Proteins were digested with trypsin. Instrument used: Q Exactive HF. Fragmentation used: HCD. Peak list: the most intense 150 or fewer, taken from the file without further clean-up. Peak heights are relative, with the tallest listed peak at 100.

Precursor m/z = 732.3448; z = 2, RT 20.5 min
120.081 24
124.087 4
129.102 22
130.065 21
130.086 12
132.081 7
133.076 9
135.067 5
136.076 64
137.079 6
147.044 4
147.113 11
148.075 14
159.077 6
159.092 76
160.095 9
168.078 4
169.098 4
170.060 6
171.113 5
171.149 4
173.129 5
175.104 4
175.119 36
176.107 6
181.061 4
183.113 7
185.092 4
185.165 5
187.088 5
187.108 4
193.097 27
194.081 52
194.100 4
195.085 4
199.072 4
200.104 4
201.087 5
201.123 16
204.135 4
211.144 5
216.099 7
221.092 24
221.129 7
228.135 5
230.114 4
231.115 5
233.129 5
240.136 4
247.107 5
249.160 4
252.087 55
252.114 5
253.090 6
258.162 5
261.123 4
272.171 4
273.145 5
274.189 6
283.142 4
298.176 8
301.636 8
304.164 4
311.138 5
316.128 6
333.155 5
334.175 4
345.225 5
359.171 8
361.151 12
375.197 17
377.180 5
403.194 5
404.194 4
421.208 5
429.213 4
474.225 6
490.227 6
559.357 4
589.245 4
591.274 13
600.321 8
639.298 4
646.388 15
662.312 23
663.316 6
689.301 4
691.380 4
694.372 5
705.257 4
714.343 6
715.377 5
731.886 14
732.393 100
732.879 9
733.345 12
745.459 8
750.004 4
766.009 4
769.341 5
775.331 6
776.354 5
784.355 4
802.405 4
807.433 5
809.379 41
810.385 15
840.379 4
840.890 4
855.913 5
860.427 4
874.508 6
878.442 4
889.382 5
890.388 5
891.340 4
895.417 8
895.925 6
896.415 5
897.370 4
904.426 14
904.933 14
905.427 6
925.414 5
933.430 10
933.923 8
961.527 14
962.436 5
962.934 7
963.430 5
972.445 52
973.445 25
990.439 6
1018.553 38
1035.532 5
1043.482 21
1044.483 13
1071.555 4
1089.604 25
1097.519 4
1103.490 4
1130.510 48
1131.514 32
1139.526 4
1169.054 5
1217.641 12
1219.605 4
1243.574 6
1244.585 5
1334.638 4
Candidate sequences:
1. GYISAYFATDAER: confident, 99%
PTMs: none
Formula: C66H94N16O22
Error: +1.5 ppm
Share of listed intensity explained: 32%
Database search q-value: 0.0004
Order not shown by the fragments: G1-Y2
Peak assignments:
ion	m/z
Imm-Y	136.076
y(8)	972.445
y(10)	1130.510
y(7)	809.379
y(1)	175.119
y(10) isotope	1131.514
a(2)	193.097
y(8) isotope	973.445
b(2)	221.092
Imm-F	120.081
y(6)	662.312
y(9)	1043.482
y(3)	375.197
y(7) isotope	810.385
y(5)	591.274
y(9) isotope	1044.483
y(4)	490.227
y(6) isotope	663.316
Imm-Y isotope	137.079
b(4)-H2O	403.194
b(4)	421.208
a(2) isotope	194.100
y(2)	304.164
b(3)	334.175